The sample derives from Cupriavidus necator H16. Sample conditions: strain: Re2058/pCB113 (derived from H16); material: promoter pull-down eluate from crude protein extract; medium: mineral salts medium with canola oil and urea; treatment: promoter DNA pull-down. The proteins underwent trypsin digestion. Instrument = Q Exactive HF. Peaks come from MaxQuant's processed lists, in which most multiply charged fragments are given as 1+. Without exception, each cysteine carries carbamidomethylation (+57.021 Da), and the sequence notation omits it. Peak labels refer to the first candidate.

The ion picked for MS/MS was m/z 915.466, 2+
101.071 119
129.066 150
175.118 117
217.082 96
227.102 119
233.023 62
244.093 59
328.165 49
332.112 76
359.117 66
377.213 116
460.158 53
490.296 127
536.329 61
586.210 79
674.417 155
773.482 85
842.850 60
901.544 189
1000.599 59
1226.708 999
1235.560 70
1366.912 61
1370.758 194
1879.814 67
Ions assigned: y(1) 175.118, y(3) 377.213, y(4) 490.296, y(6) 674.417, y(7) 773.482, y(8) 901.544, y(9) 1000.599, y(11) 1226.708, y(13) 1370.758, b(2) 129.066, b(3) 244.093, b(4) 359.117, b(5) 460.158, b(7)-H2O 586.210, a(2) 101.071, DT internal 217.082, PE internal 227.102
Top hit: GAN(deam)DTGSPEVQVALLTTR
How sure: 98%
Modified residues: deamidation on N3
Molecular formula: C76H128N22O30
Explained intensity: 85%
Bonds covered: 12 of 17
From protein: Small ribosomal subunit protein uS15 (rpsO, Q0KCT5)
Taxon: Cupriavidus necator